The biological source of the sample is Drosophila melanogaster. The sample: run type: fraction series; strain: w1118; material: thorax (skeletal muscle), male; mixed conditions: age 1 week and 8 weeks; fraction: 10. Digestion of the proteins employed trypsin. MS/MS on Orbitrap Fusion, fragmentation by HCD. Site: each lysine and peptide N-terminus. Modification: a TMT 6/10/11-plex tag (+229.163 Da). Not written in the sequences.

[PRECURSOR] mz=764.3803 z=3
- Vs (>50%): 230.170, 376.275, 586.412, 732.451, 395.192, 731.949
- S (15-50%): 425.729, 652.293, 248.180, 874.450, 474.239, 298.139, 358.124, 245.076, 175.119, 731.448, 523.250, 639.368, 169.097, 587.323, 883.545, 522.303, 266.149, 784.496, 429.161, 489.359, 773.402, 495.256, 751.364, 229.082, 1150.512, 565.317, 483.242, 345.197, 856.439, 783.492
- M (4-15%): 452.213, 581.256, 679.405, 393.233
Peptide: DEIWTHISDDGRDFISR (99%)
Mods: only the fixed ones; Molecular formula: C97[13C]4H152N27[15N]O33; Calculated mass: 2290.1181 Da; Mass error: +0.4 ppm; Share of listed intensity explained: 29%; Bonds covered: 9 of 16; From protein: Protein Obscurin (Obsc, A8DYP0); Protein positions: 3403-3419; Residues the ladder does not order: H6-D9, G11-D13, F14-S16
Labelled peaks:
y1 +R	175.119
y4 +FIS	522.303
y7 2+ +GRD	425.729
y8 2+ +D	483.242
b1 +D	345.197
b2 +E	474.239
b3 +I	587.323
b4 +W	773.402
b5 +T	874.450
y10-NH3	1150.512
b5-H2O	856.439
intact tag	230.170